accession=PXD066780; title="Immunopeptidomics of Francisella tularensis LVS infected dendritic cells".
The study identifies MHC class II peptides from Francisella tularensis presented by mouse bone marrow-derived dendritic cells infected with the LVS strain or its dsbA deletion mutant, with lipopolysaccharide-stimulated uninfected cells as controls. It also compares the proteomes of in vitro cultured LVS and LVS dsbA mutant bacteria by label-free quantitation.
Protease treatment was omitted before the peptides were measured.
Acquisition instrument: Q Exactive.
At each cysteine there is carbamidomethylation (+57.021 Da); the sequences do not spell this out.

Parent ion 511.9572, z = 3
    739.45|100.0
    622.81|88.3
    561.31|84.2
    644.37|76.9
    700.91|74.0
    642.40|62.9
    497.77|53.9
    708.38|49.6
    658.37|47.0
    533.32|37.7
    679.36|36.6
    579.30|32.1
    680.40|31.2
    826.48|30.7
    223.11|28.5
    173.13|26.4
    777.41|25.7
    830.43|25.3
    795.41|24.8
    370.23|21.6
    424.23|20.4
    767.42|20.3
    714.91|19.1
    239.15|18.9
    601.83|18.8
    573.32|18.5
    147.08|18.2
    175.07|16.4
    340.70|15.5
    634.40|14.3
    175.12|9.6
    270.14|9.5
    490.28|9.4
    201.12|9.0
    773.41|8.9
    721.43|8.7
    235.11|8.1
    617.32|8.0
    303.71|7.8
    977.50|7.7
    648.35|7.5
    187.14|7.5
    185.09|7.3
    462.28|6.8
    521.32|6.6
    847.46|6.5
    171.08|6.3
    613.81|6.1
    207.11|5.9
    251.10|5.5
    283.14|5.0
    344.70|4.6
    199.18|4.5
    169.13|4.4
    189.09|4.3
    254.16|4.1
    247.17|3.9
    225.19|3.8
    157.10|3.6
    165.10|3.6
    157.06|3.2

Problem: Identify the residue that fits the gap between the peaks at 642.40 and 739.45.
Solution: The spacing of 97.05 matches proline (P), whose residue mass is 97.05.

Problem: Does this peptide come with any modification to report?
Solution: Nope.

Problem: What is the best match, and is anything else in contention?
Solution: VRAYAFSPPRGLLS
ID confidence: 99%

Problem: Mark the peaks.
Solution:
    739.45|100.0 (y7)
    622.81|88.3 (none)
    561.31|84.2 (b5)
    644.37|76.9 (none)
    700.91|74.0 (none)
    642.40|62.9 (y6)
    497.77|53.9 (none)
    708.38|49.6 (b6)
    658.37|47.0 (b12++)
    533.32|37.7 (a5)
    679.36|36.6 (none)
    579.30|32.1 (none)
    680.40|31.2 (none)
    826.48|30.7 (y8)
    223.11|28.5 (none)
    173.13|26.4 (none)
    777.41|25.7 (b7-H2O)
    830.43|25.3 (none)
    795.41|24.8 (b7)
    370.23|21.6 (y7++)
    424.23|20.4 (none)
    767.42|20.3 (a7)
    714.91|19.1 (b13++)
    239.15|18.9 (b2-NH3)
    601.83|18.8 (b11++)
    573.32|18.5 (b10++)
    147.08|18.2 (none)
    175.07|16.4 (none)
    340.70|15.5 (none)
    634.40|14.3 (internal PPRGLL)
    175.12|9.6 (none)
    270.14|9.5 (none)
    490.28|9.4 (b4)
    201.12|9.0 (y2-H2O)
    773.41|8.9 (none)
    721.43|8.7 (y7-H2O)
    235.11|8.1 (internal AY)
    617.32|8.0 (none)
    303.71|7.8 (none)
    977.50|7.7 (none)
    648.35|7.5 (none)
    187.14|7.5 (none)
    185.09|7.3 (internal SP)
    462.28|6.8 (a4)
    521.32|6.6 (internal PPRGL)
    847.46|6.5 (none)
    171.08|6.3 (none)
    613.81|6.1 (none)
    207.11|5.9 (internal AY-CO)
    251.10|5.5 (none)
    283.14|5.0 (none)
    344.70|4.6 (none)
    199.18|4.5 (none)
    169.13|4.4 (none)
    189.09|4.3 (none)
    254.16|4.1 (internal PR)
    247.17|3.9 (none)
    225.19|3.8 (none)
    157.10|3.6 (internal SP-CO)
    165.10|3.6 (none)
    157.06|3.2 (none)

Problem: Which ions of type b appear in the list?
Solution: b4, b5, b6, b7, b10, b11, b12 and b13.